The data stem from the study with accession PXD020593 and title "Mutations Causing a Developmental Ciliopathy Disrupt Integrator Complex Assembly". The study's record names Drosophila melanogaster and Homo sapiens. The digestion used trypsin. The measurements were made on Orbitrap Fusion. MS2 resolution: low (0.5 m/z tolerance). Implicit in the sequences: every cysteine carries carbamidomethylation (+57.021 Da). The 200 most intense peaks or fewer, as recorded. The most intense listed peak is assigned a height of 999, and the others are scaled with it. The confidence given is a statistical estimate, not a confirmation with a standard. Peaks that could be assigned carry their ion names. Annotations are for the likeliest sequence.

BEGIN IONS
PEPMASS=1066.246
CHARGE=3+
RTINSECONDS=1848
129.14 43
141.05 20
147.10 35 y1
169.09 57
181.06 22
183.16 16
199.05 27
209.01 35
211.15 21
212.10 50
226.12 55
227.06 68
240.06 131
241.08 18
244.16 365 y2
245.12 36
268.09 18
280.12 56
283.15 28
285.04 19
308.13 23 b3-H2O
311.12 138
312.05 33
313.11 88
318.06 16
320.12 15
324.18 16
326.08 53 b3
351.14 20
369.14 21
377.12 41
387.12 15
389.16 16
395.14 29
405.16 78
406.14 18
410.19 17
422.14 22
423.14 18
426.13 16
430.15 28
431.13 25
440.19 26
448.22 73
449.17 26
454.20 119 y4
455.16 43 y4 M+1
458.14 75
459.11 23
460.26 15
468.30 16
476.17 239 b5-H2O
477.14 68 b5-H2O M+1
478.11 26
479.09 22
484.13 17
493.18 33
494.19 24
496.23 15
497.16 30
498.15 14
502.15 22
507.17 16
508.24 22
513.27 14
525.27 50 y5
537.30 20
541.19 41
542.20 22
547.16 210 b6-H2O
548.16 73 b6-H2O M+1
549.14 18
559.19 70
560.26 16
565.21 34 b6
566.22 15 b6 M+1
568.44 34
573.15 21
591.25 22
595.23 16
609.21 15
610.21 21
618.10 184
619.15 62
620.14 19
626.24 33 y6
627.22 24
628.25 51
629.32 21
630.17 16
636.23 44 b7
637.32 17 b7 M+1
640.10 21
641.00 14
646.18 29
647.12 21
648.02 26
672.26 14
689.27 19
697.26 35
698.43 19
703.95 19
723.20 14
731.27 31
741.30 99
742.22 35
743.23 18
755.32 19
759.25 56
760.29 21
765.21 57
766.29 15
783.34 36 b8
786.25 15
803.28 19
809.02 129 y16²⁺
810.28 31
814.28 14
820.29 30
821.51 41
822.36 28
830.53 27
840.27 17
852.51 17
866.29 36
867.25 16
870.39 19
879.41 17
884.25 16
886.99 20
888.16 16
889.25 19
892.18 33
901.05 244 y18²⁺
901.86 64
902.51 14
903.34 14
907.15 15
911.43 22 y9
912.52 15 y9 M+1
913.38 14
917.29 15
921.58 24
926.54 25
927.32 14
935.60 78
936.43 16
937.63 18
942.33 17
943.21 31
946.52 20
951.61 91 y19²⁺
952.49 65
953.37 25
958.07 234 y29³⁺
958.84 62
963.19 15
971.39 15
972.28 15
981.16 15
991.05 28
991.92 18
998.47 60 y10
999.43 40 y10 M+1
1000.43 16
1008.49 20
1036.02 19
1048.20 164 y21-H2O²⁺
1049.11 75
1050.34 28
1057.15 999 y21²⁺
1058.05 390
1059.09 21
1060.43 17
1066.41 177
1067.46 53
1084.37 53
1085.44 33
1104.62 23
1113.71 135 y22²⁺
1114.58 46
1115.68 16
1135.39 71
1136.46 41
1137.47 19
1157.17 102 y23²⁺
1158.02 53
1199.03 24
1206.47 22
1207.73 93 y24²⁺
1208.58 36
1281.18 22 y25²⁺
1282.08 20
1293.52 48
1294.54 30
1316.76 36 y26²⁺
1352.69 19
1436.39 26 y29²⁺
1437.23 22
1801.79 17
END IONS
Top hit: EPVPAAAFTSLPNTPSPLISAHSTLATAPIPK, probability 99%
PTMs: none
Chemical formula: C146H234N36O44
Calculated monoisotopic mass: 3195.7180 Da
Intensity explained: 41%
Cleavages seen: 17 of 31
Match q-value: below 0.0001
From protein: Uncharacterized protein, isoform B (Dmel\CG10600, B7YZX6)
Position in protein: 1216-1247
Taxon: Drosophila melanogaster